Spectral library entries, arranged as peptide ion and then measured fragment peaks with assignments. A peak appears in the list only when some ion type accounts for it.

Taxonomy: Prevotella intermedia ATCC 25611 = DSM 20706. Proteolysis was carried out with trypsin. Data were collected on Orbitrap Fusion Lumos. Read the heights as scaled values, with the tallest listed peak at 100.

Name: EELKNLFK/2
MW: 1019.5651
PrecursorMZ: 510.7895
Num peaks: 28
84.044 7 immonium E-H2O
84.080 18 immonium K-NH3
86.096 56 immonium L/I
102.054 10 a1
120.080 45 immonium F
129.102 64 y1-H2O
130.086 28 y1-NH3
147.112 60 y1
228.134 6 int(NL)
231.097 23 a2
241.081 17 b2-H2O
242.186 9 int(LK)
259.092 20 b2
294.181 30 y2
356.228 5 int(LKN)
375.202 6 int(NLF)
381.747 11 y6^2
407.265 7 y3
437.263 11 y7-H2O^2
482.261 7 b4-H2O
501.784 100 parent-H2O^2
503.297 5 y4-H2O
521.308 22 y4
596.304 12 b5-H2O
649.403 23 y5
709.387 18 b6-H2O
727.398 7 b6
762.486 30 y6
Estimated confidence: 99%